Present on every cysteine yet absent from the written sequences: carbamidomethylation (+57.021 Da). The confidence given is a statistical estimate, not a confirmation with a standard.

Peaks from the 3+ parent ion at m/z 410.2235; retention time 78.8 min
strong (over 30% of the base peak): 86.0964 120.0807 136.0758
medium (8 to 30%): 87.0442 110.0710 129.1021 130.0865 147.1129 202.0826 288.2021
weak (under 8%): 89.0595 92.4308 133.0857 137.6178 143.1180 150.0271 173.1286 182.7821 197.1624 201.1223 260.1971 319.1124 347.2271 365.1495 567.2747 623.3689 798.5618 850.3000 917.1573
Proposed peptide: SNYIQYISIK
Posterior probability: 99%
Matched intensity: 56%
Cleavages seen: 6 of 9
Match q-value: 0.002
Observed mass: 1227.649 Da
Peak annotations: y(1) (147.11) | y(2) (260.20) | y(3) (347.23) | y(5) (623.37) | b(2) (202.08) | b(3) (365.15) | y(1)-H2O (129.10) | y(1)-NH3 (130.09) | IS-CO internal (173.13) | IS internal (201.12) | Imm-L/I (86.10) | Imm-Y (136.08)

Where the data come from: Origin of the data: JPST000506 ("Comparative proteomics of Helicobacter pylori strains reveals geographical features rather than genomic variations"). Bacterial cell lysates digested with trypsin, with phosphopeptide analysis; LC-MS/MS on Q Exactive and TripleTOF 5600 instruments. Sample details: organism: Helicobacter pylori. Proteins were digested with trypsin.